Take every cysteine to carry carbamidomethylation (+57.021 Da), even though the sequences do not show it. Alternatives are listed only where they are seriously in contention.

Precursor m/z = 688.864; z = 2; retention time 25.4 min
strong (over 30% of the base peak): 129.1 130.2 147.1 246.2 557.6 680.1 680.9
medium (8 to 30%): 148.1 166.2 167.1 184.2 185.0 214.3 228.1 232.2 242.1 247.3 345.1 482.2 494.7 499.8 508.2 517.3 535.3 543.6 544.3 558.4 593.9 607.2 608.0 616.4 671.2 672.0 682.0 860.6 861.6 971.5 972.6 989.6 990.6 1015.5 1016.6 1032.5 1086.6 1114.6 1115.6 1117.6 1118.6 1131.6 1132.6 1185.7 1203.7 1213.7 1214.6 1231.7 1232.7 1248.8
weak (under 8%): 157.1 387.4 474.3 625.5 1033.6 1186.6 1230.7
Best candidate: QMKETREEVVK - secure, 99%
PTMs: none
Formula: C57H101N17O20S
Explained intensity: 44%
Bond coverage: 8 of 10
Observed mass: 1375.713 Da
Order taken from the database: T5-E7
Fragment ions: 147.1 = y1, 246.2 = y2, 345.1 = y3, 474.3 = y4, 860.6 = y7, 989.6 = y8, 1117.6 = y9, 1248.8 = y10, 517.3 = b4, 1032.5 = b8, 1131.6 = b9, 129.1 = y1-H2O, 228.1 = y2-H2O, 971.5 = y8-H2O, 1231.7 = y10-NH3, 242.1 = b2-H2O, 1015.5 = b8-NH3, 1114.6 = b9-NH3, 1213.7 = b10-NH3, 232.2 = a2, 680.1 = prec-H2O²⁺, 1016.6 = b8-NH3 iso1, 1033.6 = b8 iso1, 1232.7 = y10-NH3 iso1

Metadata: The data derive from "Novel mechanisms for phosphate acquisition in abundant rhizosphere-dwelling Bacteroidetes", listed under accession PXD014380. The sample material stems from Flavobacterium sp. 316. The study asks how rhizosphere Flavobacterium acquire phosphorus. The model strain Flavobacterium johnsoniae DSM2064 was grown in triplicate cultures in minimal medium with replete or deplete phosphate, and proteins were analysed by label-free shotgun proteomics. Experimental condition: strain: DSM2064 (UW101); treatment: phosphate replete; dose: 1.4 mM KH2PO4; medium: Minimal A medium with glucose. Proteins were digested with trypsin. Tandem mass spectra were obtained on Orbitrap Fusion ETD. MS2 resolution: low (0.5 m/z tolerance).